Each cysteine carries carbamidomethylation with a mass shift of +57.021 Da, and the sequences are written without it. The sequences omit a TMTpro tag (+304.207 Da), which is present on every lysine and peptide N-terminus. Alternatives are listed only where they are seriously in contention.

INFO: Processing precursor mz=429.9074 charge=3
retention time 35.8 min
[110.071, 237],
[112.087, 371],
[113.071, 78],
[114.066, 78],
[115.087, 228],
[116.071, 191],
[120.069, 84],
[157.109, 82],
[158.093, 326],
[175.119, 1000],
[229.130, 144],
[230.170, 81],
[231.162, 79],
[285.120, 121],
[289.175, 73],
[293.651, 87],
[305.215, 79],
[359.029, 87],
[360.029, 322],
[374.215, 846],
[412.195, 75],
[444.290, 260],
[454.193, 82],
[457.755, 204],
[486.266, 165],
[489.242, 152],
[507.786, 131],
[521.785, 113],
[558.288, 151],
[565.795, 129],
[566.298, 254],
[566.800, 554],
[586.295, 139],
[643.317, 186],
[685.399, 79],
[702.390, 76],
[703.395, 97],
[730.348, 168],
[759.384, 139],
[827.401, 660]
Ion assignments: 112.087 immonium R-NH3, 157.109 y1-H2O, 158.093 y1-NH3, 175.119 y1, 229.130 y2-NH3, 231.162 b1 2+, 293.651 y6 2+, 305.215 cleaved tag, 374.215 y4, 454.193 int(PSGPD), 457.755 b6 2+, 486.266 b7 2+, 489.242 y5, 521.785 b8 2+, 586.295 y6, 643.317 y7, 685.399 b4-NH3, 730.348 y8, 827.401 y9
Match: RPSGPDGAAR
Probability: 0.99
Modified residues: only the fixed ones | Theoretical neutral mass: 1286.7016 Da | Bonds covered: 9 of 9 | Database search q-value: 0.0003 | Species: Homo sapiens | Residues whose order the peaks leave open: none

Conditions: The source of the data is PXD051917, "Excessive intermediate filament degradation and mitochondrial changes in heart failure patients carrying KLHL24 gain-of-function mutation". Material from Homo sapiens was analysed. The protease here was trypsin. Acquired on Orbitrap Exploris 480 with HCD.